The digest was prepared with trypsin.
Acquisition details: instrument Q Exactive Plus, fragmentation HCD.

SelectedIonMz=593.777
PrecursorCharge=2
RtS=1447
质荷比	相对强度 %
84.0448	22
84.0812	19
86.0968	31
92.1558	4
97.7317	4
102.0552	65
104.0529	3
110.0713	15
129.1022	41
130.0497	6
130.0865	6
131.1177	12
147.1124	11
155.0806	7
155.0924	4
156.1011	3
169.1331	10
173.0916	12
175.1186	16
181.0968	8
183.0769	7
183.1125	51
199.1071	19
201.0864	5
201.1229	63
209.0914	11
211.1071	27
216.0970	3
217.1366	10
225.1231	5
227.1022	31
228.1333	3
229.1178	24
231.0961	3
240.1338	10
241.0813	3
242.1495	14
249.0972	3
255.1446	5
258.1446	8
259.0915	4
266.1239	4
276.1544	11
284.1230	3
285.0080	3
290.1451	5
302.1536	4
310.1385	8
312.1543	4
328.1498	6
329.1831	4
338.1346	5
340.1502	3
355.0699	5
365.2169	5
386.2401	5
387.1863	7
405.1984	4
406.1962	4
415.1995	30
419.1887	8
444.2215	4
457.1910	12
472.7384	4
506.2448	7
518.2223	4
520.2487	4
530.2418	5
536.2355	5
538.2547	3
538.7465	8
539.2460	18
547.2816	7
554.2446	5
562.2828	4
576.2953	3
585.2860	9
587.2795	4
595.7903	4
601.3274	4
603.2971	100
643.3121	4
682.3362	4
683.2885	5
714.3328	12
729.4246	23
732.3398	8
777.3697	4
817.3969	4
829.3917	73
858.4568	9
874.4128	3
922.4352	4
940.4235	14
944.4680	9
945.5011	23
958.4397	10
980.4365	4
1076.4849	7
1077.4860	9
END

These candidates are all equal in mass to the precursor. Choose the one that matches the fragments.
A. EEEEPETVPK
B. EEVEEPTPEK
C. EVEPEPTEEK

C
b and y ions that find a matching peak: 2 for A, 5 for B and 11 for C.

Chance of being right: 99%
Peak labels:
mz,ion
84.04,immonium E-H2O
84.08,immonium K-NH3
102.06,a1
129.10,y1-H2O
130.09,y1-NH3
147.11,y1
181.10,int(PT-H2O)
199.11,int(PT)
201.12,a2
209.09,int(EP-H2O)
211.11,b2-H2O
227.10,int(EP)
229.12,b2
231.10,int(TE)
241.08,int(EE-H2O)
258.14,y2-H2O
259.09,int(EE)
276.15,y2
302.15,y5 2+
310.14,int(EPT-H2O)
328.15,int(EPT)
340.15,b3-H2O
387.19,y3-H2O
405.20,y3
406.20,y7-H2O 2+
415.20,y7 2+
457.19,int(EPTE)
506.24,y4
520.25,y9-H2O 2+
554.24,int(PEPTE)
585.29,y5-H2O
603.30,y5
683.29,int(PEPTEE)
714.33,y6-H2O
732.34,y6
829.39,y7
940.42,y8-H2O
958.44,y8
Likely co-fragmented peptide: EAEEKLPSDTEKEDR (3+, m/z 592.61): y1 175.12, b2 201.09, y2 290.15, y3 419.19, y4 547.28, y6 777.37, y9 1076.48